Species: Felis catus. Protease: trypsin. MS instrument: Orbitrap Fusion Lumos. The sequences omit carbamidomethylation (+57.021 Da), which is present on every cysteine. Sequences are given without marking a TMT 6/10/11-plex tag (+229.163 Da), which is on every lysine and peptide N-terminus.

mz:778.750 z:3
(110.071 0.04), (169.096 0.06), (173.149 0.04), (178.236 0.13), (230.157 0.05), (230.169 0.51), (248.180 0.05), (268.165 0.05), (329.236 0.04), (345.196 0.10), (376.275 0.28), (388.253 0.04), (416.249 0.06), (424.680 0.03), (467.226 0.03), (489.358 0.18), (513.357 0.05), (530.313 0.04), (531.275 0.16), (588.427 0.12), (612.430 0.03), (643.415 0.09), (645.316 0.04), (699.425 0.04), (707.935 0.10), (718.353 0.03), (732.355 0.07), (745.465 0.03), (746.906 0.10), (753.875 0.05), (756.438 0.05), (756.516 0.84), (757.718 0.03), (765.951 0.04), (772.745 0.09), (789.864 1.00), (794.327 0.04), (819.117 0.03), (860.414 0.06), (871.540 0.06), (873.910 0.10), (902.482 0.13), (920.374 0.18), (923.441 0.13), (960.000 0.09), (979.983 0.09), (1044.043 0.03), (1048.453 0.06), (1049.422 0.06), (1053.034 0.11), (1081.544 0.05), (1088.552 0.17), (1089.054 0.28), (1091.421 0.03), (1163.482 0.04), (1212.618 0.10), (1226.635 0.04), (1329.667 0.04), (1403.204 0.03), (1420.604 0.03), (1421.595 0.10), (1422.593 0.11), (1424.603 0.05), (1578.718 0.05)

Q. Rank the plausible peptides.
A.
- WDNCDEGKDPAVIK (near certain)

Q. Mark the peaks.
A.
int(PA)	169.096
tag ion	230.169
int(PAV)	268.165
y1	376.275
a1	388.253
b1	416.249
y2	489.358
int(GKD)	530.313
b2	531.275
y3	588.427
y8^2	643.415
b3	645.316
y9-NH3^2	699.425
y9^2	707.935
b8^2	732.355
y10-H2O^2	756.438
y5	756.516
precursor-H2O^3	772.745
b9^2	789.864
y6	871.540
b11^2	873.910
y12^2	902.482
b5	920.374
b12^2	923.441
y13^2	960.000
b13^2	979.983
b6	1049.422
b9	1578.718